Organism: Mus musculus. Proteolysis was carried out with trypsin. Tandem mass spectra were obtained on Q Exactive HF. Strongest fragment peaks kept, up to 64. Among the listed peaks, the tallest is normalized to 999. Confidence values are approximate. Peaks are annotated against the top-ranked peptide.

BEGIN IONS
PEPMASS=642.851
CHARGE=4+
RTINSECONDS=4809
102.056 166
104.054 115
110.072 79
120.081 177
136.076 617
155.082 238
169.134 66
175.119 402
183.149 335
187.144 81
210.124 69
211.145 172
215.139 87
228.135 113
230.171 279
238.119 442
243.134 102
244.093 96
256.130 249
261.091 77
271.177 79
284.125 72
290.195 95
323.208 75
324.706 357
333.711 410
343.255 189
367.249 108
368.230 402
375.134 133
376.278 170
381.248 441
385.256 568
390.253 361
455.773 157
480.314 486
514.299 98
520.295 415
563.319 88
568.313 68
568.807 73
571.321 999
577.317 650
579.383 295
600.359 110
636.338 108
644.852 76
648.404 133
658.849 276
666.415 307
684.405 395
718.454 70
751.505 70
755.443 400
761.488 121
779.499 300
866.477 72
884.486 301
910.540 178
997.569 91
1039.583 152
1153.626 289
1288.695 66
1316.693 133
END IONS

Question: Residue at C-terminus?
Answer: Arginine, symbol R.

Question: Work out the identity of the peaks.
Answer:
mz,ion
102.056,E immonium
104.054,M immonium
110.072,H immonium
136.076,Y immonium
155.082,internal PG
175.119,y1
183.149,internal PI-CO
187.144,internal TL-CO
211.145,internal PI
215.139,internal TL
230.171,tag ion
238.119,internal PGT-H2O
243.134,internal LE
244.093,internal EN
256.130,internal PGT
261.091,internal ME
271.177,y2-NH3
284.125,internal GEP
290.195,b3++
324.706,b4-H2O++
333.711,b4++
343.255,b1
368.230,y3-NH3
375.134,internal MEN
381.248,b5-H2O++
385.256,y3
390.253,b5++
455.773,b6++
480.314,b2
514.299,y4
520.295,b7++
568.313,b8-H2O++
568.807,b8-NH3++
571.321,y5
577.317,b8++
579.383,b3
648.404,b4-H2O
658.849,b9++
666.415,b4
684.405,y6
751.505,a5
755.443,y7
761.488,b5-H2O
779.499,b5
866.477,y8-H2O
884.486,y8
910.540,b6
997.569,y9
1039.583,b7
1153.626,b8
1288.695,a9
1316.693,b9

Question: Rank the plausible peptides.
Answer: (+229.16)-LHVSLMENYPGTLEALGEPIR
Reliability: near certain, 99%
Not ruled out: nothing close

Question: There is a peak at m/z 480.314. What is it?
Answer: The ion b2 gives the peak at m/z 480.314; it corresponds to the first 2 residues (LH), charge 1+.

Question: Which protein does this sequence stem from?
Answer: Obscurin (Obscn, A2AAJ9), residues 6827 to 6847.

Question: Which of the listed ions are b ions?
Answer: b1, b2, b3, b4, b5, b6, b7, b8 and b9.

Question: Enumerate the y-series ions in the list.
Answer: y1, y3, y4, y5, y6, y7, y8 and y9.